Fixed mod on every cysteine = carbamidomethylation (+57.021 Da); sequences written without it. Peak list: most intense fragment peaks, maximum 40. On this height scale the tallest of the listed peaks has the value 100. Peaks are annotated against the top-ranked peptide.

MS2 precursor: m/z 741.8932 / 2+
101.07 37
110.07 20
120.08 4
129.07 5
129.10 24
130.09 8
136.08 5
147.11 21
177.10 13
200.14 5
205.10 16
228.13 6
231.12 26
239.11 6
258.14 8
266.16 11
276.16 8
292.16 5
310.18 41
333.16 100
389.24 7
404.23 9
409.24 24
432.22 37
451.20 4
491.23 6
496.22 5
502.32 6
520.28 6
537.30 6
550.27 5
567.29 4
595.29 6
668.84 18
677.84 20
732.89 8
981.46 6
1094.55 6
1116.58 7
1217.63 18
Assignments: 147.11 y1 +K, 239.11 b2 +HT, 496.22 b5 +DAA, 668.84 b12^2, 129.10 y1-H2O, 130.09 y1-NH3, 732.89 prec-H2O^2, 110.07 immonium H
Proposed sequence: HTDAAEEVLLEKK - 70%; else RCYEKFPLELK - 5%
More than one sequence is compatible with the scan.
Precursor neutral mass: 1481.772 Da

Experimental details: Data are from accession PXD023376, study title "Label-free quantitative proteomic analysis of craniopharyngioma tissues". The sample comes from Homo sapiens. Experimental condition: material: tumor tissue; clinical group: adamantinomatous craniopharyngioma. Digestion was done with trypsin. Mass spectrometer: Q Exactive Plus. Fragmentation method: HCD.